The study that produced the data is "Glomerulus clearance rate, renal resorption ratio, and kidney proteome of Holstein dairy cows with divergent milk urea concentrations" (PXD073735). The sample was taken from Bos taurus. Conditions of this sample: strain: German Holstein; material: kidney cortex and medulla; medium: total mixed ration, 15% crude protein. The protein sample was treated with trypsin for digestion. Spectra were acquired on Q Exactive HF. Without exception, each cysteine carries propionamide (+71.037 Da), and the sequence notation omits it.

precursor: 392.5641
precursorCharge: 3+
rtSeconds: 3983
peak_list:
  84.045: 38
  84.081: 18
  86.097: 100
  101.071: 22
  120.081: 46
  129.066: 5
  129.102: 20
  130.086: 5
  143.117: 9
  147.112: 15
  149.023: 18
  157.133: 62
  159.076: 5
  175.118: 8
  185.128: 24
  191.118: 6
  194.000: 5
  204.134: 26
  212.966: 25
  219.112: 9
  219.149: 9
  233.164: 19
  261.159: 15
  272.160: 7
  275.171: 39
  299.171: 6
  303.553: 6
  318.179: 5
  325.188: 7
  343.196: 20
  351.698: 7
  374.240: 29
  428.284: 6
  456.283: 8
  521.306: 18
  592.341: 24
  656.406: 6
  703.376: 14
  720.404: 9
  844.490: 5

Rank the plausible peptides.
AITGIQAFVAGK - high, 99%

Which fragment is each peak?
y1 +K at 147.11, y2 +G at 204.13, y3 +A at 275.17, y4 +V at 374.24, y5 +F at 521.31, y5^2+ at 261.16, y6 +A at 592.34, y7 +Q at 720.40, b2 +AI at 185.13, b4 +TG at 343.20, b5 +I at 456.28, y1-18 at 129.10, y1-17 at 130.09, y7-17 at 703.38, b4-18 at 325.19, a2 at 157.13, a5 at 428.28, internal-AG at 129.07, internal-TG at 159.08, internal-AF-28 at 191.12, internal-AF at 219.11, internal-ITG at 272.16, internal-GIQ at 299.17, internal-AFV at 318.18, Q-17 immonium at 84.05, K-17 immonium at 84.08, L/I immonium at 86.10, Q immonium at 101.07, F immonium at 120.08

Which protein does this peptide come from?
Glutaryl-CoA dehydrogenase, mitochondrial (GCDH, Q2KHZ9), residues 427 to 438.

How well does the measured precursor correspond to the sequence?
Calc. m/z 392.5643, error -0.5 ppm.